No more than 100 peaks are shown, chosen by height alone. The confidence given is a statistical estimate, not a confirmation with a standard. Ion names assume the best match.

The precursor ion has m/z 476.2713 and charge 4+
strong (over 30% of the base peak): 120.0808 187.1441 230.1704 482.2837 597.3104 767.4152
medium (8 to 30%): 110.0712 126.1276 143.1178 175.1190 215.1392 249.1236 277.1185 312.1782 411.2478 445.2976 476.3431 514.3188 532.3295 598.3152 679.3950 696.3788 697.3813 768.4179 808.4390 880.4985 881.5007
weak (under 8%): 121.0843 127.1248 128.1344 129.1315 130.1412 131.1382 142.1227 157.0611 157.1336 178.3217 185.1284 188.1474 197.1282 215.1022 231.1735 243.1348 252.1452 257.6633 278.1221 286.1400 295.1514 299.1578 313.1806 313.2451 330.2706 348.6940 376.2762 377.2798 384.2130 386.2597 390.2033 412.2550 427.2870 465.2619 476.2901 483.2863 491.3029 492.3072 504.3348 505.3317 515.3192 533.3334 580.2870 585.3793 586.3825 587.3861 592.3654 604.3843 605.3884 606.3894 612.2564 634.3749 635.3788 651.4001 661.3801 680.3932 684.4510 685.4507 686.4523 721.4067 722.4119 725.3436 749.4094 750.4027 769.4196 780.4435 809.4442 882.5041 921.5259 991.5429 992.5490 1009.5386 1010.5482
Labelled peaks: 110.0712 -> imm H, 120.0808 -> imm F, 121.0843 -> imm F iso1, 126.1276 -> reporter ion, 127.1248 -> reporter ion, 128.1344 -> reporter ion, 129.1315 -> reporter ion, 130.1412 -> reporter ion, 131.1382 -> reporter ion, 157.1336 -> internal LA-CO, 175.1190 -> y1, 185.1284 -> internal LA, 187.1441 -> a2, 188.1474 -> a2 iso1, 197.1282 -> b2-H2O, 215.1022 -> internal VD, 215.1392 -> b2, 230.1704 -> tag ion, 231.1735 -> tag ion iso1, 243.1348 -> internal EL, 249.1236 -> internal FE-CO, 277.1185 -> internal FE, 278.1221 -> internal FE iso1, 286.1400 -> internal AVD, 295.1514 -> y2-NH3, 299.1578 -> y5++, 312.1782 -> y2, 313.1806 -> y2 iso1, 348.6940 -> y6++, 384.2130 -> y7++, 390.2033 -> internal FEL, 411.2478 -> y3, 412.2550 -> y3 iso1, 427.2870 -> internal SK(+229.16)-H2O, 445.2976 -> internal SK(+229.16), 465.2619 -> y4-NH3, 482.2837 -> y4, 483.2863 -> y4 iso1, 505.3317 -> internal K(+229.16)F, 514.3188 -> internal SSK(+229.16)-H2O, 515.3192 -> internal SSK(+229.16)-H2O iso1, 532.3295 -> internal SSK(+229.16), 533.3334 -> internal SSK(+229.16) iso1, 580.2870 -> y5-NH3, 592.3654 -> internal SK(+229.16)F, 597.3104 -> y5, 598.3152 -> y5 iso1, 634.3749 -> internal K(+229.16)FE, 635.3788 -> internal K(+229.16)FE iso1, 679.3950 -> internal SSK(+229.16)F, 680.3932 -> internal SSK(+229.16)F iso1, 696.3788 -> y6, 697.3813 -> y6 iso1, 721.4067 -> internal SK(+229.16)FE, 722.4119 -> internal SK(+229.16)FE iso1, 749.4094 -> y7-H2O, 767.4152 -> y7, 768.4179 -> y7 iso1, 769.4196 -> y7 iso2, 880.4985 -> y8, 881.5007 -> y8 iso1, 882.5041 -> y8 iso2, 991.5429 -> y9-H2O, 1009.5386 -> y9, 1010.5482 -> y9 iso1
Potential peptides: {"TLSSK(+229.16)FELAVDAVHR": "confident, 99%"}
Elemental formula: C82[13C]4H141N22[15N]O25 | Monoisotopic mass: 1901.0574 Da | Cleavages seen: 10 of 14 | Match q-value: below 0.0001 | Protein: Ataxin-2-like protein (ATXN2L, Q8WWM7) | Protein positions: 151-165 | Taxon: Homo sapiens | Order not fixed by the main ion series: T1-L2, S3-F6

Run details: Sample from Homo sapiens. Experimental condition: material: cultured cells. Digestion of the proteins employed trypsin. For these measurements the instrument was Orbitrap Fusion Lumos and fragmentation was done by HCD.